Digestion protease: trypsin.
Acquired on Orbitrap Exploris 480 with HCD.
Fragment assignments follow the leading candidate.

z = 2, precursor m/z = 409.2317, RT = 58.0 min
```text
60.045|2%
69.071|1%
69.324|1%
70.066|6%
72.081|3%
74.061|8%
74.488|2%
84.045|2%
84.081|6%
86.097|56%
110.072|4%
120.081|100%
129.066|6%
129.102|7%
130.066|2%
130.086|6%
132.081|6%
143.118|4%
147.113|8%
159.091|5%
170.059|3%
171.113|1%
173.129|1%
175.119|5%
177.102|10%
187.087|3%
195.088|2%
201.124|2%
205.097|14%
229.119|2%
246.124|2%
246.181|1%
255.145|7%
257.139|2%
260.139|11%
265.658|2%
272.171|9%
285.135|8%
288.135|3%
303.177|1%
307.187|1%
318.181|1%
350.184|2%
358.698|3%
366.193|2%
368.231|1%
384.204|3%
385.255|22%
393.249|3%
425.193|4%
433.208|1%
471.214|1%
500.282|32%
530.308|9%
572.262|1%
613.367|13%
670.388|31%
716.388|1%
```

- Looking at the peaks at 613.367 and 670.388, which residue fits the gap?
  The distance between the peaks is 57.021, which fits the residue mass of glycine (G), 57.021.

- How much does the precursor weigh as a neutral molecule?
  M = (m/z − 1.00728) × 2 = 816.449 Da.

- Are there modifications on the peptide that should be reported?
  No, none to report.

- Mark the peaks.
  y1 +R = 175.12, y2 +P = 272.17, y3 +L = 385.26, y4 +D = 500.28, y5 +I = 613.37, y5++ = 307.19, y6 +G = 670.39, b2 +FG = 205.10, b3 +I = 318.18, b4 +D = 433.21, y2-NH3 = 255.15, y3-NH3 = 368.23, b2-H2O = 187.09, a2 = 177.10, internal GI-CO = 143.12, internal GI = 171.11, internal ID-CO = 201.12, internal ID = 229.12, imm P = 70.07, imm L/I = 86.10, imm F = 120.08

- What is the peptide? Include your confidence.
  FGIDLPR
Certainty: very strong
Other contenders: none found

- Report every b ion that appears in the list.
  b2, b3 and b4.

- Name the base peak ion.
  m/z 120.081 is assigned as imm F, that is, the immonium ion of phenylalanine.

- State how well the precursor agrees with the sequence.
  Error -0.7 ppm vs. calculated m/z 409.2320.

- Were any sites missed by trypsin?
  The peptide contains none.